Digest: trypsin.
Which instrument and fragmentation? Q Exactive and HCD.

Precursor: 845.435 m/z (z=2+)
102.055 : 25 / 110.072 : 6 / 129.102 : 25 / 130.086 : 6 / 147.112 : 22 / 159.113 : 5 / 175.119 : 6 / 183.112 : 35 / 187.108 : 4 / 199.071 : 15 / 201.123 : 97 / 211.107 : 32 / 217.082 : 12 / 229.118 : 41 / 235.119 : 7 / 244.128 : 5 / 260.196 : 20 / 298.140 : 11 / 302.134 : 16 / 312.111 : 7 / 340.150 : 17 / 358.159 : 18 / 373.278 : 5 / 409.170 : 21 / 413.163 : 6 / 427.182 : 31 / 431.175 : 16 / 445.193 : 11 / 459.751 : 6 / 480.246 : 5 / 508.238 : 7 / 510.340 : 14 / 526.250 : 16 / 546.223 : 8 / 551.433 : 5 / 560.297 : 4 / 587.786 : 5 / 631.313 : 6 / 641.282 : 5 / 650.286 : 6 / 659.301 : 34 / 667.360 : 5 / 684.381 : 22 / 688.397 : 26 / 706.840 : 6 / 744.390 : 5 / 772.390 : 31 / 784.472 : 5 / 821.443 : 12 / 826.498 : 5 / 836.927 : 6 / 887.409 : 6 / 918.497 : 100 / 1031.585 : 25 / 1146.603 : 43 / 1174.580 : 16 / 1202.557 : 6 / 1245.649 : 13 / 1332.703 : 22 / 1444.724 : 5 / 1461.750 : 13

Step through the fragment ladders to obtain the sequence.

With a charge of 2+, the precursor at m/z 845.435 amounts to 1688.855 Da as a neutral molecule.

y series, read from the C-terminus, starting from water plus a proton (19.018):
y1 147.112: +128.094 = K
y2 260.196: +113.084 = L/I
y3 373.278: +113.082 = L/I
y4 510.340: +137.062 = H
y? 684.381: +174.041 = an unread stretch
y? 821.443: +137.062 = H
y? 918.497: +97.054 = P
y? 1031.585: +113.088 = L/I
y? 1146.603: +115.018 = D
y? 1332.703: +186.100 = a gap that could be S + V
y? 1461.750: +129.047 = E
Whole peptide (MH+) minus the last y ion: 228.11 = a gap that could be D + L/I, or E + V, or M + P

b ions in order from the N-terminus, measured from a proton (1.007):
b2 229.118: +228.111 = a gap that could be D + L/I, or E + V, or M + P
b3 358.159: +129.041 = E
b4 445.193: +87.034 = S

b 445.193 plus y 1146.603 differs from the neutral mass plus two protons by 99.07 = V

Sequence with mass gaps: (228.111 Da)ESVDLPH(174.041 Da)HLLK. I and L are not distinguished.

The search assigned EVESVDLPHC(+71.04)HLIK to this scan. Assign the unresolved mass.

Gap 228.111 -> EV (228.111)
Gap 174.041 -> C(+71.04) (174.046)
Calculated mass 1688.856 Da; observed 1688.855 Da.

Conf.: 90%
Matched peaks: y1 = 147.11 | y2 = 260.20 | y3 = 373.28 | y4 = 510.34 | y5 = 684.38 | y6 = 821.44 | y7 = 918.50 | y7^2 = 459.75 | y8 = 1031.59 | y9 = 1146.60 | y11 = 1332.70 | y12 = 1461.75 | b2 = 229.12 | b3 = 358.16 | b4 = 445.19 | b13^2 = 772.39 | y1-H2O = 129.10 | y1-NH3 = 130.09 | y5-NH3 = 667.36 | y12-NH3 = 1444.72 | b2-H2O = 211.11 | b3-H2O = 340.15 | b4-H2O = 427.18 | b5-H2O = 526.25 | b6-H2O = 641.28 | b11-H2O^2 = 650.29 | b12-H2O^2 = 706.84 | a1 = 102.06 | a2 = 201.12 | precursor-NH3^2 = 836.93 | SV-CO internal = 159.11 | SV internal = 187.11 | ES-H2O internal = 199.07 | ES internal = 217.08 | PH internal = 235.12 | SVD internal = 302.13 | HC(+71.04) internal = 312.11 | ESVD internal = 431.18 | PHC(+71.04)H internal = 546.22 | H immonium = 110.07